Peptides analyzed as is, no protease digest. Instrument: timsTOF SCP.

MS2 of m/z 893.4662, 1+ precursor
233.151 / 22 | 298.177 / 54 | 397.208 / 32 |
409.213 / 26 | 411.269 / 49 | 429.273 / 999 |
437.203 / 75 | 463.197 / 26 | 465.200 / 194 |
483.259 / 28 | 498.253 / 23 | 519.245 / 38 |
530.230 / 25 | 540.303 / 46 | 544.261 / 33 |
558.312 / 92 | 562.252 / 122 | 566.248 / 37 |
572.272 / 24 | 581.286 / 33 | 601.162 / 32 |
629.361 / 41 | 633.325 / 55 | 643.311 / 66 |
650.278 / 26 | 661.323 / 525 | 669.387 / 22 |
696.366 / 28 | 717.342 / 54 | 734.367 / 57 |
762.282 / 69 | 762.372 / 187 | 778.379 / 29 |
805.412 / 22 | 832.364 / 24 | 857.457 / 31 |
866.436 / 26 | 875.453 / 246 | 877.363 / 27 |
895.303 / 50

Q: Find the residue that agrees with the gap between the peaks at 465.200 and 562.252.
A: The gap amounts to 97.052; the matching residue is proline (P) at residue mass 97.053.

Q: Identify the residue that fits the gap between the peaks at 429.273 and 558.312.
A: Between the peaks lies a gap of 129.039, matching glutamate (E), for which the residue mass is 129.043.

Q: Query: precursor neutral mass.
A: By the relation M = (m/z − 1.00728) × 1, M is 892.459 Da.

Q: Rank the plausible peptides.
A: YTAEPVTL
Probability correct: 99%

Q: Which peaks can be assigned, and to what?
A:
ion	m/z
y2	233.151
int(PVT)	298.177
int(AEPV)	397.208
y4-H2O	411.269
y4	429.273
a4	437.203
b4	465.200
y5-H2O	540.303
y5	558.312
b5	562.252
a6	633.325
b6-H2O	643.311
b6	661.323
a7	734.367
b7	762.372
parent-H2O	875.453

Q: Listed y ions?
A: y2, y4 and y5.

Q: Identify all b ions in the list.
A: b4, b5, b6 and b7.

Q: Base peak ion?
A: The signal at m/z 429.273 is annotated y4: the last 4 residues (PVTL), charge 1+.